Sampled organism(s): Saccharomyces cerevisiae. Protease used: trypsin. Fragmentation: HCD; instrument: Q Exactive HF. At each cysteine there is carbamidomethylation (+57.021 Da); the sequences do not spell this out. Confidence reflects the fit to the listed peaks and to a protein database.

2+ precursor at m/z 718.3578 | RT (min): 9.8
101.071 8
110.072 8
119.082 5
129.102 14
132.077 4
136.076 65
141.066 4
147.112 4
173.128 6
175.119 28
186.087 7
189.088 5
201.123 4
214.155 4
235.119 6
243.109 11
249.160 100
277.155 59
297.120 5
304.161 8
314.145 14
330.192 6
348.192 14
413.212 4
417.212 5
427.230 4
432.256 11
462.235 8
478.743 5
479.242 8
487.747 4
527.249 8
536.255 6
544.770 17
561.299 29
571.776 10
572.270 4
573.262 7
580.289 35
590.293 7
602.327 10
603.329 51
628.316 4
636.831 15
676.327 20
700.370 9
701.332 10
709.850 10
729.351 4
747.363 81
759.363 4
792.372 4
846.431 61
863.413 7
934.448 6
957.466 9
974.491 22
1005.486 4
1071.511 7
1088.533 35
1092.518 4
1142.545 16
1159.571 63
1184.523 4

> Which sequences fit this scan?
YLANQVADEKER (confidence 90%)

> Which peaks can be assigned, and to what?
175.119 = y1, 304.161 = y2, 432.256 = y3, 561.299 = y4, 676.327 = y5, 747.363 = y6, 846.431 = y7, 974.491 = y8, 487.747 = y8^2, 1088.533 = y9, 544.770 = y9^2, 1159.571 = y10, 580.289 = y10^2, 636.831 = y11^2, 277.155 = b2, 348.192 = b3, 462.235 = b4, 590.293 = b5, 729.351 = y6-H2O, 957.466 = y8-NH3, 478.743 = y8-H2O^2, 1071.511 = y9-NH3, 536.255 = y9-NH3^2, 1142.545 = y10-NH3, 571.776 = y10-NH3^2, 628.316 = y11-NH3^2, 573.262 = b5-NH3, 249.160 = a2, 709.850 = precursor-NH3^2, 186.087 = internal AN, 243.109 = internal NQ, 314.145 = internal ANQ, 413.212 = internal ANQV, 427.230 = internal LANQ, 101.071 = immonium Q, 136.076 = immonium Y

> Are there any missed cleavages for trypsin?
The number of missed sites is 1: after K10.

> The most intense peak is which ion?
mz=249.160; ion=a2; description=the first 2 residues (YL), charge 1+, minus CO

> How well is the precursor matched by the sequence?
The calculated m/z is 718.3624, so the error is -6.4 ppm.

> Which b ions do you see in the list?
b2, b3, b4 and b5.